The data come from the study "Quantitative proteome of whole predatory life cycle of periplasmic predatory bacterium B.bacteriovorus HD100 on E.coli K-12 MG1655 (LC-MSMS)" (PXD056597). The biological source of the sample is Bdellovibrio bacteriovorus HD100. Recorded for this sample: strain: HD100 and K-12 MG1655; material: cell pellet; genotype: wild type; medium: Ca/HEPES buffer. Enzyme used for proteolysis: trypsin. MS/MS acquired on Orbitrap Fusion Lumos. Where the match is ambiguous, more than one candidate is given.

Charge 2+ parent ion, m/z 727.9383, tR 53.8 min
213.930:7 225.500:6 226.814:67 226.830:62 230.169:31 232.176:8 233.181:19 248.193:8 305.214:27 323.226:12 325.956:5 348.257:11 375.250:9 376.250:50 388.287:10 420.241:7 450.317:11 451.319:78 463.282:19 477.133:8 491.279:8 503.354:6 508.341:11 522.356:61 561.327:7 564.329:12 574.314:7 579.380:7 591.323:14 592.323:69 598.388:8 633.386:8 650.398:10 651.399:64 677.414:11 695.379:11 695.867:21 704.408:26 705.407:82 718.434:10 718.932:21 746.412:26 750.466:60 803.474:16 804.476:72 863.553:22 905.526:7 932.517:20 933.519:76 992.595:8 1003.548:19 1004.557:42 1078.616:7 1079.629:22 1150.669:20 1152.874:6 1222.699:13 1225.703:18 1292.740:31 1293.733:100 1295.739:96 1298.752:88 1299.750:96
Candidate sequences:
1. (tmtpro)-ASEIVEAK(tmtpro) - 0.99
Explained intensity: 46% | Bond coverage: 7 of 7 | Protein match: DUF4340 domain-containing protein (Bd1026, Q6MP40) | Location: 233-240
Labelled peaks: 305.214 = tag ion, 348.257 = a1, 376.250 = b1, 451.319 = y1, 463.282 = b2, 522.356 = y2, 564.329 = a3, 574.314 = b3-H2O, 592.323 = b3, 633.386 = y3-H2O, 651.399 = y3, 677.414 = a4, 705.407 = b4, 718.932 = precursor-H2O++, 750.466 = y4, 804.476 = b5, 863.553 = y5, 905.526 = a6, 933.519 = b6, 992.595 = y6, 1004.557 = b7, 1079.629 = y7